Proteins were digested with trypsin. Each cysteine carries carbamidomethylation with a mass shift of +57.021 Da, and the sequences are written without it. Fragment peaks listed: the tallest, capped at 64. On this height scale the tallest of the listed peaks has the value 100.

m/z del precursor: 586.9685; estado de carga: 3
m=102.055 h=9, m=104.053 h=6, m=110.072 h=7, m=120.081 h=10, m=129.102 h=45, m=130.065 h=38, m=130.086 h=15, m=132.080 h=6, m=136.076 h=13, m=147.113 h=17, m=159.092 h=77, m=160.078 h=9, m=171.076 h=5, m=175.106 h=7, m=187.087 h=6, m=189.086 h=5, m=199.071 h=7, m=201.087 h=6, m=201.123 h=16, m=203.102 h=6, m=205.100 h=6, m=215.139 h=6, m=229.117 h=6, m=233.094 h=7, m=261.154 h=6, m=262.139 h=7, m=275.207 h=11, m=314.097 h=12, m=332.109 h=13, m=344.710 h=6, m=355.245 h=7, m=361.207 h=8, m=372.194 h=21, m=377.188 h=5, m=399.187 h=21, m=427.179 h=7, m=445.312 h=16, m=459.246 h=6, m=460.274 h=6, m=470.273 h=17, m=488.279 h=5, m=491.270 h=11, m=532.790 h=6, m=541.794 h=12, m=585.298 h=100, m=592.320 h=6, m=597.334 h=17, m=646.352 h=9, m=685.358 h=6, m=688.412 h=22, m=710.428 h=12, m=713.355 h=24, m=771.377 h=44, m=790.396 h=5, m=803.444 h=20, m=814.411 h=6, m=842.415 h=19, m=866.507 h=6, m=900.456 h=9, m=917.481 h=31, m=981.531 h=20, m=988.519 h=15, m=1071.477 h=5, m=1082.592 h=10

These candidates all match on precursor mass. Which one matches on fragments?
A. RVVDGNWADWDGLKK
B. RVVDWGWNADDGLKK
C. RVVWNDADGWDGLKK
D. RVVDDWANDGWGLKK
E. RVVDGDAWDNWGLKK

Candidate D, RVVDDWANDGWGLKK. Ion types: b and y; matched: 5 for A, 5 for B, 5 for C, 15 for D and 6 for E.

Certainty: 99%
Fragment ions: 585.30 -> b5; 159.09 -> imm W; 129.10 -> y1-H2O; 771.38 -> b6; 917.48 -> y8; 688.41 -> y6; 803.44 -> y7; 842.42 -> b7; 147.11 -> y1; 470.27 -> b4; 445.31 -> y4; 988.52 -> y9; 130.09 -> y1-NH3; 275.21 -> y2; 120.08 -> b2-NH3²⁺; 900.46 -> y8-NH3; 355.25 -> b3; 459.25 -> y8²⁺; 344.71 -> y6²⁺; 1071.48 -> b9; 377.19 -> b6-H2O²⁺